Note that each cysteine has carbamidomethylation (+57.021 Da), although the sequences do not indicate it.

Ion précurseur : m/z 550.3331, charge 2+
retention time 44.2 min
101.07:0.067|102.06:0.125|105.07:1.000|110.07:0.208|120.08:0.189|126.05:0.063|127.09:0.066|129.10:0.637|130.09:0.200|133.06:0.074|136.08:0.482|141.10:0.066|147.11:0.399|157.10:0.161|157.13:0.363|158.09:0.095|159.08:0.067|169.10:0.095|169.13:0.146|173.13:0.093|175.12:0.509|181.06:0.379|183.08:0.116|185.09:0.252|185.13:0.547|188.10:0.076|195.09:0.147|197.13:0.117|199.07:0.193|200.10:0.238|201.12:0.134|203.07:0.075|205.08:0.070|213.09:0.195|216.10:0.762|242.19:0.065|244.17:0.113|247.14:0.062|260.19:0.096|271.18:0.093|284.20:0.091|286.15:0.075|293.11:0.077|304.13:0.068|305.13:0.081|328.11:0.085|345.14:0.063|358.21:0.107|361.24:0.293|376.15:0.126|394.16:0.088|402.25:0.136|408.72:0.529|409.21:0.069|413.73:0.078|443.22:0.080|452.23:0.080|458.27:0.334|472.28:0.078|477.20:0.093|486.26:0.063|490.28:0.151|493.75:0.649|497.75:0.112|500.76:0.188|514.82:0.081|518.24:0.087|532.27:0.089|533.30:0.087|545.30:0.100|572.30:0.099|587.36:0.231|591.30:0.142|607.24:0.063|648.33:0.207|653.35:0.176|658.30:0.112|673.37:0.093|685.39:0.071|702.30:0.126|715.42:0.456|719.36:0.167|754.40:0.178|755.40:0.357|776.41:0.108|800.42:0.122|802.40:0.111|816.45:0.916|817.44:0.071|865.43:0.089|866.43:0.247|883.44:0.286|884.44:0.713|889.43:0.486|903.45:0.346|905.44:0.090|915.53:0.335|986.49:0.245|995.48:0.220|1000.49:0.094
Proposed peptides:
  ALVTGAGKGIGR (99%)
Formula: C47H86N16O14
Cleavages seen: 7 of 11
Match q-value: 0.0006
Order not shown by the fragments: G5-A6, G7-K8, G9-G11
Marked peaks: {"b_2": 185.13, "y_1": 175.12, "y_8": 715.42, "a_2": 157.13, "y_10": 915.53, "y_10^2+": 458.27, "y_6": 587.36, "y_4": 402.25, "y_8^2+": 358.21, "y_1-NH3": 158.09, "b_3": 284.20, "y_11^2+": 514.82}

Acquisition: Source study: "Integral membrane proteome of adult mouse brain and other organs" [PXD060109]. Taxon: Mus musculus. The sample was digested using trypsin.